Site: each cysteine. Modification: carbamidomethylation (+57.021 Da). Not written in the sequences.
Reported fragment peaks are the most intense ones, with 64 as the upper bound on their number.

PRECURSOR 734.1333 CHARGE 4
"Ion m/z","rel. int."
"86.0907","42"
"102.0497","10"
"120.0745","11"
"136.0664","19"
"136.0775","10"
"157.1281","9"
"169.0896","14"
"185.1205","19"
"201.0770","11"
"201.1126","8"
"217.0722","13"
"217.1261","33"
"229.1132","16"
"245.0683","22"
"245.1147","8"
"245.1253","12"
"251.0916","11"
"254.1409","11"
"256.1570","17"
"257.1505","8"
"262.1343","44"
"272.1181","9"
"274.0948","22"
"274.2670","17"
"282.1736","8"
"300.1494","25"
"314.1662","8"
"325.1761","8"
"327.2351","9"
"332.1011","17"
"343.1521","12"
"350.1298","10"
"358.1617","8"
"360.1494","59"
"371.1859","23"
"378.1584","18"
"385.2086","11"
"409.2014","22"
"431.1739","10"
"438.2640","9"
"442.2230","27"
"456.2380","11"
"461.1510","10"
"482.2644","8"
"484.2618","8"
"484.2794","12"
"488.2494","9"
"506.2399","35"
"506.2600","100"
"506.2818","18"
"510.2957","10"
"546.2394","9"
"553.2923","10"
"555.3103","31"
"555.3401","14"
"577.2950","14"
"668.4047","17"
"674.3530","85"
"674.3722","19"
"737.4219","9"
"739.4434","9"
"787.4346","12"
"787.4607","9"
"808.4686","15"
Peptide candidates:
1) IAAVEAIASLVSEDELSADYVIPAPFDK: highly likely
PTMs: none
Theoretical neutral mass: 2932.4957 Da
Precursor mass error: +2.8 ppm
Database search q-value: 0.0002
Protein match: Bifunctional malic/malolactic enzyme (ytsJ, O34962)
Stretches of unproven order: I1-E5, S9-V21, F26-K28
Annotated peaks:
506.26 → y(4)
674.35 → y(6)
555.31 → b(6)
409.20 → y(3)
668.40 → b(7)
808.47 → b(9)-H2O
577.30 → y(5)
787.43 → y(7)
245.13 → y(4)-NH3(2+)
484.28 → b(5)
385.21 → y(7)-H2O(2+)
431.17 → internal VSED
136.08 → Y immonium
461.15 → internal SEDE
488.25 → y(4)-H2O
739.44 → b(8)
358.16 → internal DEL
245.11 → y(2)-NH3

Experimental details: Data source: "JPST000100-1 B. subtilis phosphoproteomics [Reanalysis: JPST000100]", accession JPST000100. The sample was sourced from Bacillus subtilis. Conditions of this sample: extract: phosphopeptide enrichment. Enzymatic digestion was performed using trypsin. MS/MS acquired on TripleTOF 5600.